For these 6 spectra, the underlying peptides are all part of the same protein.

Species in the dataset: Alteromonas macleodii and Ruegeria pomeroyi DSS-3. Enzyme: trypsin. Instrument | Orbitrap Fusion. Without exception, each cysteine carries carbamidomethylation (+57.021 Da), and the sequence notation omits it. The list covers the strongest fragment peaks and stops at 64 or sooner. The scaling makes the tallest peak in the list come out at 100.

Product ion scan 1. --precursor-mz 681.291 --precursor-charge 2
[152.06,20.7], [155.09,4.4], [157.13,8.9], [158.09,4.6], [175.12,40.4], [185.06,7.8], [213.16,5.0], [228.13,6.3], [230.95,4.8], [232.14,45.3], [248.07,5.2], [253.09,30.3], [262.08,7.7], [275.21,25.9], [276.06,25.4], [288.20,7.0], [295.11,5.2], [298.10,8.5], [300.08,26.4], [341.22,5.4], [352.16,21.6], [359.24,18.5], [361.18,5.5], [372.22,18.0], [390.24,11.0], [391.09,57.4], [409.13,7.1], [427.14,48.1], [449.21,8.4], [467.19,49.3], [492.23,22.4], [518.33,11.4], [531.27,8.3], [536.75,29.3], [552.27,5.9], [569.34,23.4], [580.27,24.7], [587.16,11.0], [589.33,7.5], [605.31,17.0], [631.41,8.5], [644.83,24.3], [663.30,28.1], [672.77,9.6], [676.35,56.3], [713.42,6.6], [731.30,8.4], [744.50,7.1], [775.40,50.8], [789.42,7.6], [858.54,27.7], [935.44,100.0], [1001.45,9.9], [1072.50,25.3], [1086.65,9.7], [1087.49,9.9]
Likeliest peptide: CEHCVAIMEGR (confidence 99%)
Identified fragments:
- y1, 175.12
- y2, 232.14
- y3, 361.18
- y4, 492.23
- y5, 605.31
- y6, 676.35
- y7, 775.40
- y8, 935.44
- y9, 1072.50
- y9^2, 536.75
- b3, 427.14
- b4, 587.16
- y1-NH3, 158.09
- b3-H2O, 409.13
- a2, 262.08
- prec-NH3^2, 672.77
- internal-HC, 298.10

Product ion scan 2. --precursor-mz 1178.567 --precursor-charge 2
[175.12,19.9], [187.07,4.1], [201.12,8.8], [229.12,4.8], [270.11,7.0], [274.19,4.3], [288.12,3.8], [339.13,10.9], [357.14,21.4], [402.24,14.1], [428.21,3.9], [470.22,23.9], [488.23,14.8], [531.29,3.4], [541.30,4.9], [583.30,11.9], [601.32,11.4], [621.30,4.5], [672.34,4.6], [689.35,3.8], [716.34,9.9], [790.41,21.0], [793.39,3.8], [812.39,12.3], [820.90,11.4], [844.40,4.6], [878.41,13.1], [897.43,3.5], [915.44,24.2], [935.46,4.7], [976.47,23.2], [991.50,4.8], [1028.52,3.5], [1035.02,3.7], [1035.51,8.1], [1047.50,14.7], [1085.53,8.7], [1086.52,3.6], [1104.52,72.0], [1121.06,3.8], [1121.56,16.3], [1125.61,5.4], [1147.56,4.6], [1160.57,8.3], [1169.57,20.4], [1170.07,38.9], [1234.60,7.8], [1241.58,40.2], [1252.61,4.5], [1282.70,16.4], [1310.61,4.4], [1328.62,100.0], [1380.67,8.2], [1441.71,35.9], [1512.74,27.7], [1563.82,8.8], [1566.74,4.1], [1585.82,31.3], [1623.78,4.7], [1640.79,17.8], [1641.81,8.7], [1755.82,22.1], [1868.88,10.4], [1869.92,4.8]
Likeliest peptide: DATSLLDQAISHGAGETSAEQVR (confidence 99%)
Identified fragments:
- y1, 175.12
- y2, 274.19
- y3, 402.24
- y4, 531.29
- y6, 689.35
- y7, 790.41
- y9, 976.47
- y10, 1047.50
- y11, 1104.52
- y12, 1241.58
- y12^2, 621.30
- y13, 1328.62
- y14, 1441.71
- y15, 1512.74
- y16, 1640.79
- y16^2, 820.90
- y17, 1755.82
- y17^2, 878.41
- y18, 1868.88
- y19^2, 991.50
- y20^2, 1035.02
- y21^2, 1085.53
- y22^2, 1121.06
- b2, 187.07
- b3, 288.12
- b5, 488.23
- b6, 601.32
- b7, 716.34
- b8, 844.40
- b9, 915.44
- b10, 1028.52
- b12, 1252.61
- b14, 1380.67
- b16, 1566.74
- y6-NH3, 672.34
- y11-H2O, 1086.52
- y13-H2O, 1310.61
- y16-NH3, 1623.78
- y16-NH3^2, 812.39
- b3-H2O, 270.11
- b4-H2O, 357.14
- b5-H2O, 470.22
- b6-H2O, 583.30
- b9-H2O, 897.43
- b12-H2O, 1234.60
- prec-H2O^2, 1169.57
- prec-NH3^2, 1170.07
- internal-SL, 201.12
- internal-LD, 229.12
- internal-LDQA, 428.21

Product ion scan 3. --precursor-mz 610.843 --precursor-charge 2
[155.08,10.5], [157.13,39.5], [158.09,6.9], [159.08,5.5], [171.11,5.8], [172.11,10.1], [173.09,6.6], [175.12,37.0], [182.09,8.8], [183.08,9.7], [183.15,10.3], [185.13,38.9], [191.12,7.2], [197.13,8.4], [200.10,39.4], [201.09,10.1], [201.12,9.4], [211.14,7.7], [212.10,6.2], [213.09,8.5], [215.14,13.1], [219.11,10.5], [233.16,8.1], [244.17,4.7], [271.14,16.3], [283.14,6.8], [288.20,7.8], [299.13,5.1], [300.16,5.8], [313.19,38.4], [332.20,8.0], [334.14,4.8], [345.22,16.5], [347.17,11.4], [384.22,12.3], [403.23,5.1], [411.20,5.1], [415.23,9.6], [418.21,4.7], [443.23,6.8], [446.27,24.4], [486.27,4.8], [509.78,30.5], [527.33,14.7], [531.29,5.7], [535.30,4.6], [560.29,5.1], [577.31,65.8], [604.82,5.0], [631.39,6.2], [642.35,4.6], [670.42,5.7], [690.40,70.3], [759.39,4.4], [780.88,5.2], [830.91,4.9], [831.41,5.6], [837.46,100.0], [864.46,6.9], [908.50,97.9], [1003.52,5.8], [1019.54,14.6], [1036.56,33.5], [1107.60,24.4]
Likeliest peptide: IAQAFIMTGIR (confidence 99%)
Identified fragments:
- y1, 175.12
- y2, 288.20
- y3, 345.22
- y4, 446.27
- y5, 577.31
- y6, 690.40
- y7, 837.46
- y8, 908.50
- y9, 1036.56
- y10, 1107.60
- b2, 185.13
- b3, 313.19
- b4, 384.22
- b5, 531.29
- y1-NH3, 158.09
- y5-NH3, 560.29
- y9-NH3, 1019.54
- y9-H2O^2, 509.78
- a2, 157.13
- internal-TG, 159.08
- internal-GI, 171.11
- internal-AQ-CO, 172.11
- internal-AQ, 200.10
- internal-AQA, 271.14
- internal-AFI, 332.20
- internal-QAF, 347.17
- internal-AQAF, 418.21
Further peaks fit a co-eluting peptide: FADFVDPAIAR, charge 2, m/z 611.32; its peaks: b2 219.11, b3 334.14, y5 527.33, y6 642.35, y9 1003.52

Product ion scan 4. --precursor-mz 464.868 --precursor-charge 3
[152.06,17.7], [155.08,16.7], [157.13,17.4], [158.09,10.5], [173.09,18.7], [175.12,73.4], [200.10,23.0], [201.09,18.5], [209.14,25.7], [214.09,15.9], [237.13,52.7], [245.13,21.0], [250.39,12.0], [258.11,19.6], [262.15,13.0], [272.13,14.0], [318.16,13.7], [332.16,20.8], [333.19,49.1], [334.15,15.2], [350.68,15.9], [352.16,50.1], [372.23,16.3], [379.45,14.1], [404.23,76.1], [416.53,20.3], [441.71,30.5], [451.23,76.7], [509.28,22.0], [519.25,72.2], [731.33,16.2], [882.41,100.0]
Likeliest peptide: HVDVM(ox)EM(ox)DAASR (confidence 99%)
Identified fragments:
- y1, 175.12
- y2, 262.15
- y3, 333.19
- y4, 404.23
- y5, 519.25
- b2, 237.13
- b3, 352.16
- b4, 451.23
- y1-NH3, 158.09
- y2-NH3, 245.13
- y7-CH4SO, 731.33
- b3-H2O, 334.15
- a2, 209.14
- internal-DAA, 258.11

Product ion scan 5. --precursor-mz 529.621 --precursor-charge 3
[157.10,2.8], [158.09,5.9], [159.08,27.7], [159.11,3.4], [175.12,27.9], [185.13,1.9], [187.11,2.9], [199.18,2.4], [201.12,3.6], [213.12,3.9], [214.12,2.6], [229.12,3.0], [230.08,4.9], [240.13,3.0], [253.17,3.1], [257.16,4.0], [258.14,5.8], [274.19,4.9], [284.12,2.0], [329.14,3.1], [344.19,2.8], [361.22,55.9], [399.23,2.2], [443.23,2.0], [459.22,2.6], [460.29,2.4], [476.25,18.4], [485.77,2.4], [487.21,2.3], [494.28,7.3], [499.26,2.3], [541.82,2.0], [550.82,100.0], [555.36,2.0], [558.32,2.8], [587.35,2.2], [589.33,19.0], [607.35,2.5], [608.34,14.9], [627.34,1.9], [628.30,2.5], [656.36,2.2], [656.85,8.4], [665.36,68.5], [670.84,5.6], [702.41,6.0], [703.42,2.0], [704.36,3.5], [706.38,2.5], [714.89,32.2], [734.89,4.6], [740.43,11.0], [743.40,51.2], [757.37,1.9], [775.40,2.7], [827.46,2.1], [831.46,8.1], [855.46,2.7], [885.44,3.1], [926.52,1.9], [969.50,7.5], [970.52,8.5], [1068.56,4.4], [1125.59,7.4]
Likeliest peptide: TGVNDIREIIDSVR (confidence 99%)
Identified fragments:
- y1, 175.12
- y2, 274.19
- y3, 361.22
- y4, 476.25
- y5, 589.33
- y6, 702.41
- y7, 831.46
- y8^2, 494.28
- y9^2, 550.82
- y10^2, 608.34
- y11^2, 665.36
- y12^2, 714.89
- y13^2, 743.40
- b2, 159.08
- b3, 258.14
- b5, 487.21
- b8, 885.44
- b8^2, 443.23
- y1-NH3, 158.09
- y2-NH3, 257.16
- y3-NH3, 344.19
- y4-NH3, 459.22
- y8-NH3^2, 485.77
- y9-H2O^2, 541.82
- y11-H2O^2, 656.36
- y11-NH3^2, 656.85
- y12-NH3^2, 706.38
- y13-NH3^2, 734.89
- b3-H2O, 240.13
- internal-GV, 157.10
- internal-SV-CO, 159.11
- internal-SV, 187.11
- internal-DI-CO, 201.12
- internal-VN, 214.12
- internal-DI, 229.12
- internal-ND, 230.08
- internal-VND, 329.14
- internal-IRE, 399.23
- internal-NDIR, 499.26

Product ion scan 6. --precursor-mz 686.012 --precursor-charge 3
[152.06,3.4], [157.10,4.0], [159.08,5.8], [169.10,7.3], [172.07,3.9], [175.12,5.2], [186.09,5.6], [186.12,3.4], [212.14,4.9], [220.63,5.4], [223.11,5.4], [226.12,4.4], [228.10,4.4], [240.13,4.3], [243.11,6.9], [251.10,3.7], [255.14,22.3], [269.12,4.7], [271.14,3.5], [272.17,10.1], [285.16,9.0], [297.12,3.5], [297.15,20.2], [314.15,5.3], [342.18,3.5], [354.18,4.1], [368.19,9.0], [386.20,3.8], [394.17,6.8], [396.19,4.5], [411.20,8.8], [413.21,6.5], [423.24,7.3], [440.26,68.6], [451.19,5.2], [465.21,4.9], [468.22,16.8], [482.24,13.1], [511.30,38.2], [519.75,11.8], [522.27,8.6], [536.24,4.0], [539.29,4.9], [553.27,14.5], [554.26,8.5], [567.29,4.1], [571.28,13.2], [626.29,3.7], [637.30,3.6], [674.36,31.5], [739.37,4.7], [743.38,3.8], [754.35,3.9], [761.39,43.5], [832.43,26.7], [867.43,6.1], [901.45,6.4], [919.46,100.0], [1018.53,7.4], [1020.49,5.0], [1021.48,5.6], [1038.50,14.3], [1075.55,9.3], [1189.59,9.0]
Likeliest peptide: VGQGASAPAQNGVSASYAPAPR (confidence 99%)
Identified fragments:
- y1, 175.12
- y2, 272.17
- y4, 440.26
- y4^2, 220.63
- y5, 511.30
- y6, 674.36
- y7, 761.39
- y8, 832.43
- y9, 919.46
- y10, 1018.53
- y11, 1075.55
- y12, 1189.59
- y15^2, 743.38
- b2, 157.10
- b3, 285.16
- b4, 342.18
- b5, 413.21
- b7, 571.28
- b9, 739.37
- b10, 867.43
- b12, 1038.50
- y2-NH3, 255.14
- y4-NH3, 423.24
- y9-H2O, 901.45
- b5-NH3, 396.19
- b6-H2O, 482.24
- b7-H2O, 553.27
- b12-H2O, 1020.49
- b12-NH3, 1021.48
- internal-AS, 159.08
- internal-AP, 169.10
- internal-NG, 172.07
- internal-GQ, 186.09
- internal-SY-CO, 223.11
- internal-APA, 240.13
- internal-QN, 243.11
- internal-SY, 251.10
- internal-NGV, 271.14
- internal-PAQ, 297.15
- internal-AQN, 314.15
- internal-APAQ, 368.19
- internal-PAQN, 411.20
- internal-PAQNG, 468.22
- internal-PAQNGV, 567.29

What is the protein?
DNA polymerase III subunit gamma/tau (dnaX, Q5LML3, Ruegeria pomeroyi).

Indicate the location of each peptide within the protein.
IAQAFIMTGIR (43-53), CEHCVAIMEGR (87-97), HVDVMEMDAASR (98-109), TGVNDIREIIDSVR (110-123), DATSLLDQAISHGAGETSAEQVR (227-249), VGQGASAPAQNGVSASYAPAPR (400-421).

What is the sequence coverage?
93 out of 583 residues (16%).